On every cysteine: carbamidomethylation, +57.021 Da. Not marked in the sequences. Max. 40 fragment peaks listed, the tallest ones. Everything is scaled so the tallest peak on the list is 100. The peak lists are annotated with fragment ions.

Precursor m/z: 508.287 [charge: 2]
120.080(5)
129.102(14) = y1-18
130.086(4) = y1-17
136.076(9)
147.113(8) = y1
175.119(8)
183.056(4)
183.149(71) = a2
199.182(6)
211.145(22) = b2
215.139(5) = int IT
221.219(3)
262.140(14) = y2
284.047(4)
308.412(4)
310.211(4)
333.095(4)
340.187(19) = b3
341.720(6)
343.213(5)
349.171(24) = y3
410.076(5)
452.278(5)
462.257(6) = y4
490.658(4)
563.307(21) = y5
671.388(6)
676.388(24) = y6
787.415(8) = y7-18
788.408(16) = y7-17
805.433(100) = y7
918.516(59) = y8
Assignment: PLEITISDK
Confidence: 0.99
PTMs: none | Theoretical neutral mass: 1014.5597 Da | Matched intensity: 83% | Bonds covered: 8 of 8 | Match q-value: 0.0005

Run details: Organisms in this study: Spodoptera frugiperda and Trichoplusia ni. Sample details: strain: High Five; material: cells; extract: tryptic peptides, high pH reversed-phase prefractionated; method: MaxQuant Andromeda peak list, HCD FTMS. Digestion of the proteins employed trypsin. Charge deconvolution was applied to those fragments whose charge was readable.